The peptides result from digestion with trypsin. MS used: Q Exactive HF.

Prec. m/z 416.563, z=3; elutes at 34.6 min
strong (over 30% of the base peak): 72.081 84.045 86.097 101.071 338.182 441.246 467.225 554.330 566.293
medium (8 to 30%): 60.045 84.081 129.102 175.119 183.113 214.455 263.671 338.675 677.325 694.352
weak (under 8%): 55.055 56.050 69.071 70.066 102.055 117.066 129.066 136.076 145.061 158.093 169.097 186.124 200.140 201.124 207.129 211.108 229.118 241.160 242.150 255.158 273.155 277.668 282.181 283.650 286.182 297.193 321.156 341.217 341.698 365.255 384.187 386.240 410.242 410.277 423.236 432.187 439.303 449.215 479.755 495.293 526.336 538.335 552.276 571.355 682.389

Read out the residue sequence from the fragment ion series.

The neutral mass of the precursor (m/z 416.563, 3+) is 1246.667 Da.

With water plus a proton (19.018) as the starting point, the y ladder from the C-terminus reads:
y1 175.119: +156.101 = R
y2 338.182: +163.063 = Y
y3 467.225: +129.043 = E
y4 566.293: +99.068 = V
y5 694.352: +128.059 = Q
Mass difference, last y ion to MH+: 553.32 = a stretch that the mass alone does not identify

b series, N-terminal end first, starting from the mass of a proton (1.007):
b2 145.061: +144.054 = a mass that would fit G + S
b3 273.155: +128.094 = K
b5 441.246: +168.091 = a mass that would fit A + P
b6 554.330: +113.084 = L/I
b7 682.389: +128.059 = Q

These singly charged ions give only part of the sequence: <gap 144.054>K<gap 168.091>LQVEYR. Read L as L or I.

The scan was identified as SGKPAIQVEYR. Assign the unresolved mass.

144.054 Da is SG, whose residues add up to 144.053.
168.091 Da is PA, whose residues add up to 168.090.
Calculated mass 1246.667 Da; observed 1246.667 Da.

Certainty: very strong, 99%
What each peak is: 175.119 [y1 +R]; 338.182 [y2 +Y]; 467.225 [y3 +E]; 566.293 [y4 +V]; 283.650 [y4++]; 694.352 [y5 +Q]; 145.061 [b2 +SG]; 273.155 [b3 +K]; 441.246 [b5 +PA]; 554.330 [b6 +I]; 277.668 [b6++]; 682.389 [b7 +Q]; 341.698 [b7++]; 158.093 [y1-NH3]; 321.156 [y2-NH3]; 449.215 [y3-H2O]; 677.325 [y5-NH3]; 338.675 [y5-H2O++]; 479.755 [y8-NH3++]; 423.236 [b5-H2O]; 60.045 [a1]; 117.066 [a2]; 526.336 [a6]; 169.097 [int. PA]; 186.124 [int. GK]; 201.124 [int. VE-CO]; 211.108 [int. VE-H2O]; 229.118 [int. VE]; 242.150 [int. IQ]; 282.181 [int. PAI]; 297.193 [int. KPA]; 341.217 [int. IQV]; 410.242 [int. PAIQ]; 410.277 [int. KPAI]; 70.066 [Imm-P]; 72.081 [Imm-V]; 84.045 [Imm-E-H2O]; 84.081 [Imm-K-NH3]; 86.097 [Imm-L/I]; 101.071 [Imm-Q]; 102.055 [Imm-E]; 136.076 [Imm-Y]